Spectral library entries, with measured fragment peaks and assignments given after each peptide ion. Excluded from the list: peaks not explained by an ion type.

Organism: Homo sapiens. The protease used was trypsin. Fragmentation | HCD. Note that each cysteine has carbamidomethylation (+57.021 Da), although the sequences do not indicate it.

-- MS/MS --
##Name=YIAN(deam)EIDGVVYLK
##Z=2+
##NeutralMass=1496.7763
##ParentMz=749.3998
|Ion m/z|RelativeIntensity|assignment|
|---|---|---|
|129.1032|55|y1-H2O+|
|130.0872|30|y1-NH3+|
|136.0767|682|Imm-Y|
|147.1138|51|y1+|
|187.0727|44|internal AN(deam)|
|217.0833|34|internal N(deam)E-CO|
|235.1448|17|internal VY-CO|
|242.1872|15|y2-H2O+|
|245.0785|60|internal N(deam)E|
|249.1614|999|a2+|
|256.1670|33|internal GVV|
|260.1983|50|y2+|
|263.1412|28|internal VY|
|272.1257|39|internal DGV|
|277.1562|222|b2+|
|298.1054|19|internal AN(deam)E-H2O|
|316.1160|49|internal AN(deam)E|
|348.1946|23|b3+|
|358.1642|33|internal N(deam)EI|
|371.1950|35|internal DGVV|
|419.2349|15|internal GVVY|
|423.2631|132|y3+|
|429.2025|19|internal IAN(deam)E|
|504.3234|15|y4-H2O+|
|522.3322|110|y4+|
|678.4224|176|y6+|
|793.4513|123|y7+|
|906.5346|116|y8+|
|1035.5801|48|y9+|
|1150.6058|70|y10+|
|1221.6460|127|y11+|
Posterior probability: 99%

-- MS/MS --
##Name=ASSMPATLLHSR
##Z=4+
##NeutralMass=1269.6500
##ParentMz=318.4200
|Ion m/z|RelativeIntensity|assignment|
|---|---|---|
|110.0718|170|Imm-H|
|131.0816|298|a2+|
|141.0657|49|b2-H2O+|
|141.1026|44|internal PA-CO|
|147.0766|49|internal SS-CO|
|159.0762|159|b2+|
|169.0977|110|internal PA|
|175.0714|101|internal SS|
|175.1191|202|y1+|
|191.0852|293|internal SM-CO|
|219.0797|42|internal SM|
|228.0980|999|b3-H2O+|
|246.1085|236|b3+|
|251.1510|85|internal LH|
|262.1512|443|y2+|
|354.7105|315|y6-H2O++|
|390.2316|140|y7-H2O++|
|399.2100|987|y3+|
|438.7555|291|y8-H2O++|
|512.2946|856|y4+|
|625.3771|303|y5+|
|708.4171|40|y6-H2O+|
|779.4523|442|y7-H2O+|
Posterior probability: 99%

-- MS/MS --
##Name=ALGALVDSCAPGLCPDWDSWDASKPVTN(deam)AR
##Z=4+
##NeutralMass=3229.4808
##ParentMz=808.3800
|Ion m/z|RelativeIntensity|assignment|
|---|---|---|
|133.0433|272|Imm-C(cam)|
|157.1338|230|a2+|
|159.0921|211|Imm-W|
|175.1194|275|y1+|
|185.1286|142|b2+|
|226.1189|85|internal APG|
|242.1505|197|b3+|
|246.1567|999|y2+|
|268.1656|135|internal PGL|
|285.1929|86|a4+|
|313.1879|130|b4+|
|361.1827|86|y3+|
|428.1977|105|internal PGLC|
|462.2306|85|y4+|
|514.1920|114|internal PDWD|
|525.3405|74|b6+|
|658.3528|510|y6+|
|666.8275|78|y12++|
|786.4413|75|y7+|
|817.3830|83|y14++|
|873.4866|97|y8+|
|923.4251|212|y16++|
|944.5121|145|y9+|
|1059.5397|100|y10+|
Posterior probability: 99%